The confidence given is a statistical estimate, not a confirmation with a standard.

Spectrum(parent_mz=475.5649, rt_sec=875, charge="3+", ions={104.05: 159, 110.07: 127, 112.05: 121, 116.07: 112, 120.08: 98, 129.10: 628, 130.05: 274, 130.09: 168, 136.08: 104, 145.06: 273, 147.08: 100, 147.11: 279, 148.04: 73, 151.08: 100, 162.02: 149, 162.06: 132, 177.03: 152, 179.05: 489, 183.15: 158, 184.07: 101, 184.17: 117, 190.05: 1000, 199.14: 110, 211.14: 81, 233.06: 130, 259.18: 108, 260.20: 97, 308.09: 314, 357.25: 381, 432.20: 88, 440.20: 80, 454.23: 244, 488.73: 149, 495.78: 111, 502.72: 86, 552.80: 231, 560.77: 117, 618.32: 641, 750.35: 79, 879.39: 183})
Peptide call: (+42.01)-M(+15.99)MNGRPGHEPLK (0.98)
Theoretical neutral mass: 1423.6700 Da
Explained intensity: 54%
Cleavages seen: 6 of 11
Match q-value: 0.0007
Source protein: NADH dehydrogenase [ubiquinone] 1 subunit C2 (Ndufc2, Q9CQ54)
Position in protein: 1-12
Species: Mus musculus
Measured neutral mass: 1423.673 Da
Ions assigned: [(104.05, "imm(M)"), (110.07, "imm(H)"), (129.10, "y1-H2O"), (130.09, "y1-NH3"), (147.11, "y1"), (162.06, "a1"), (183.15, "int(PL-CO)"), (190.05, "b1"), (211.14, "int(PL)"), (260.20, "y2"), (357.25, "y3"), (454.23, "prec-CH4SO+++"), (495.78, "y9++"), (552.80, "y10++"), (618.32, "y11++")]

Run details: Sample source (organism): Mus musculus. The peptides were measured without protease digestion. Fragmented by HCD.